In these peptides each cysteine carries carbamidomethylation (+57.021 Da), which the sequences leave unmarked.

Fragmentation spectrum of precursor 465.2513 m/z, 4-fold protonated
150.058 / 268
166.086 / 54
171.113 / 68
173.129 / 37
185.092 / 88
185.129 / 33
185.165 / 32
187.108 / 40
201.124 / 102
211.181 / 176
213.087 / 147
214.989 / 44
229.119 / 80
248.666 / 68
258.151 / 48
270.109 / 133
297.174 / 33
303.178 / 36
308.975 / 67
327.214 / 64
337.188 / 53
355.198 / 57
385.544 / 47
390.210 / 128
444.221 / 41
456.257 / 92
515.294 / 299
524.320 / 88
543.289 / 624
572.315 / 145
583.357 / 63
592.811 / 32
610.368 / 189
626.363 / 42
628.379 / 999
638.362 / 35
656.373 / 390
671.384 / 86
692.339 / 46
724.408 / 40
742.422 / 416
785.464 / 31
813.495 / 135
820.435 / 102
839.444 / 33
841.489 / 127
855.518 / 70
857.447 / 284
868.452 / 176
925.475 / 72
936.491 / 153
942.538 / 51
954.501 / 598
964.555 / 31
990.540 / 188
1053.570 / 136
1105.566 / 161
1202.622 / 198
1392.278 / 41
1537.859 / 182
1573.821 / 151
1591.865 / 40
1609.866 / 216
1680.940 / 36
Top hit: GIRESLPDGIKRATDVM (prob. 0.99)
Formula: C78H136N24O26S; Monoisotopic mass: 1856.9778 Da; Precursor error: -0.9 ppm; Share of listed intensity explained: 49%; Cleavages seen: 12 of 16; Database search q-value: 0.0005; Source protein: Adenosylhomocysteinase (ahcy-1, P27604); Measured neutral mass: 1856.976 Da; Termini: one end was not made by the enzyme
Annotated peaks: a6 = 628.38 | b5 = 543.29 | b6 = 656.37 | a5 = 515.29 | y1 = 150.06 | b15 = 1609.87 | y11 = 1202.62 | y9 = 990.54 | b8 = 868.45 | y10 = 1105.57 | internal PDG = 270.11 | y7 = 820.44 | b4 = 456.26 | b9 = 925.48 | b2 = 171.11 | b3 = 327.21 | y6 = 692.34 | internal RATD = 444.22 | b15-H2O = 1591.87 | b6-H2O = 638.36 | y11-H2O++ = 592.81

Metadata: The sample was prepared from Caenorhabditis elegans. Sample details: strain: syp-4::ha(ie29); gfp::cosa-1(meIs8); genotype: HA-tagged SYP-4, GFP-tagged COSA-1; material: meiotic nuclei from germline; time: young adult (48 hours after L1); medium: peptone-enriched nematode growth medium with E. coli OP50; treatment: bait: anti-HA antibody (SYP-4::HA); extract: anti-HA immunoprecipitation, in-gel digestion. The sample was digested using chymotrypsin.